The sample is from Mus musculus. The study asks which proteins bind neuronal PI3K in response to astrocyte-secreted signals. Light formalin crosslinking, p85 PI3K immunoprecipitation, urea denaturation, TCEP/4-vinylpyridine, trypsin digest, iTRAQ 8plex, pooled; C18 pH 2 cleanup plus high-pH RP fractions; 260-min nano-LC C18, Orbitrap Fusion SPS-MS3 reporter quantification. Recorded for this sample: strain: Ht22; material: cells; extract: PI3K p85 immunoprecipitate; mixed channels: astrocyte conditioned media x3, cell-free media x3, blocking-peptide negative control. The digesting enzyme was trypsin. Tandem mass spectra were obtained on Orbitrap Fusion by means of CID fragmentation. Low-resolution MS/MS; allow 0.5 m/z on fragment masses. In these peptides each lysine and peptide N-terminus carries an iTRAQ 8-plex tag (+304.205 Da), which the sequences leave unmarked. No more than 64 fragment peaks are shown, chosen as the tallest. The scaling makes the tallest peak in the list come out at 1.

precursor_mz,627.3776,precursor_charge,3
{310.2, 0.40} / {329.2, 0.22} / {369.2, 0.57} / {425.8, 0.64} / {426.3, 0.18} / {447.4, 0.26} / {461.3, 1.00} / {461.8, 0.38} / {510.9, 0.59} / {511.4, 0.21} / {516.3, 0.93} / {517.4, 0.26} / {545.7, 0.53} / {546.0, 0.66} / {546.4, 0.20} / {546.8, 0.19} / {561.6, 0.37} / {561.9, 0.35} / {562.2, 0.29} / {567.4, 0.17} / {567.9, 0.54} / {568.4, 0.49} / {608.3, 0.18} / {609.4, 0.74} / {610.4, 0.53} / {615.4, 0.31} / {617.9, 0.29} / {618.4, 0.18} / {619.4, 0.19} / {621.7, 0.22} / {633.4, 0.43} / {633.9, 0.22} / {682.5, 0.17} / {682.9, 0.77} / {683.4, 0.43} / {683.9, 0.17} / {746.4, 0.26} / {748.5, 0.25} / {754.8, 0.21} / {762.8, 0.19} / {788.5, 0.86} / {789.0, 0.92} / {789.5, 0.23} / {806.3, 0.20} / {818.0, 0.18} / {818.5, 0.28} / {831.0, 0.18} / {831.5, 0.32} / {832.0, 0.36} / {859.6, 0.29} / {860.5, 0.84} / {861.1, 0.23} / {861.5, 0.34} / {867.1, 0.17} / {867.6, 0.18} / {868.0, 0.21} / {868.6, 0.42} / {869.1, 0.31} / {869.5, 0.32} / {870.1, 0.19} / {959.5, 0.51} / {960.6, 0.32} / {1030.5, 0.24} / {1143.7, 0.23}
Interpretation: KLAVNMVPFPR [95%]
Modifications: only the fixed ones | Chemical formula: C73[13C]14H146N22[15N]2O19S | Calculated monoisotopic mass: 1879.1327 Da | Error: -11.6 ppm | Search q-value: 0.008 | Observed mass: 1879.111 Da | Order taken from the database: P8-R11
Peak labels:
m/z 369.2: b1 2+
m/z 425.8: b2 2+
m/z 461.3: b3 2+
m/z 510.9: b4 2+
m/z 516.3: y4
m/z 517.4: y4 M+1
m/z 567.9: b5 2+
m/z 615.4: y5
m/z 621.7: precursor-H2O 3+
m/z 633.4: b6 2+
m/z 682.9: b7 2+
m/z 746.4: y6
m/z 860.5: y7
m/z 959.5: y8
m/z 960.6: y8 M+1
m/z 1030.5: y9
m/z 1143.7: y10